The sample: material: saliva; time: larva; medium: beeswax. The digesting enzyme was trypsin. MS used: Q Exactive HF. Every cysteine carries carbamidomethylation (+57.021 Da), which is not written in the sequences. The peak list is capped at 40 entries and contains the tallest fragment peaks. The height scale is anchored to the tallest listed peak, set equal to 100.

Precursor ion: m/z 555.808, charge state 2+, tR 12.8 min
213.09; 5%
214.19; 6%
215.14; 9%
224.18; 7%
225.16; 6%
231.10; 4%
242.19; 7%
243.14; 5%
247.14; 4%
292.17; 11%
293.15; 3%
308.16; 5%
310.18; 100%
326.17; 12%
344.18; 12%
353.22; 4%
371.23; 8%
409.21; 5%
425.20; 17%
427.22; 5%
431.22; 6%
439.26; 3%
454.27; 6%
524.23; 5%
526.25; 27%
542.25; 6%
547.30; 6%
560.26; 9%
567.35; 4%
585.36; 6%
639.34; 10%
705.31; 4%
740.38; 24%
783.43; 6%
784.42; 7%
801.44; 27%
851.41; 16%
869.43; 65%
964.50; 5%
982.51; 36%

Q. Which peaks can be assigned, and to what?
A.
310.18,y2+ +YK
425.20,y3+ +D
526.25,y4+ +T
639.34,y5+ +I
740.38,y6+ +T
869.43,y7+ +E
982.51,y8+ +I
242.19,b2+ +KI
371.23,b3+ +E
585.36,b5+ +TI
801.44,b7+ +TD
964.50,b8+ +Y
292.17,y2-H2O+
293.15,y2-NH3+
851.41,y7-H2O+
224.18,b2-H2O+
225.16,b2-NH3+
353.22,b3-H2O+
454.27,b4-H2O+
567.35,b5-H2O+
783.43,b7-H2O+
214.19,a2+
547.30,prec-NH3++
213.09,internal ET-H2O
215.14,internal TI
231.10,internal ET
243.14,internal IE
326.17,internal IET-H2O
344.18,internal IET
431.22,internal TITD

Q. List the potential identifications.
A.
* KIETITDYK, probability 0.99